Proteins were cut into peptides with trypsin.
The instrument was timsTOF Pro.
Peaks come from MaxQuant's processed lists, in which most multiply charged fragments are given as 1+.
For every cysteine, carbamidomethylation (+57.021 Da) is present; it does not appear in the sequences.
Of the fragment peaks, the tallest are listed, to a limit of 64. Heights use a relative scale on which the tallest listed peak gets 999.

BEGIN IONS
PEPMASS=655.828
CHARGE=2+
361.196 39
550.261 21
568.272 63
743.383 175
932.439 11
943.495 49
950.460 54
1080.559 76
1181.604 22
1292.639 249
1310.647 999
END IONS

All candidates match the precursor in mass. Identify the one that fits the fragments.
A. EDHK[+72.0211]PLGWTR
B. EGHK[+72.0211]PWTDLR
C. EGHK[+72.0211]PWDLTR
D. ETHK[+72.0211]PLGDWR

Option D. Matched fragment ions of the b and y series: 1 for A, 1 for B, 1 for C and 7 for D.

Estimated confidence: fairly confident
Fragment ions:
| m/z | ion |
|---|---|
| 361.196 | y2 |
| 550.261 | b4-H2O |
| 568.272 | b4 |
| 743.383 | y6 |
| 932.439 | b8-H2O |
| 943.495 | y7 |
| 950.460 | b8 |
| 1080.559 | y8 |
| 1181.604 | y9 |
| 1310.647 | prec |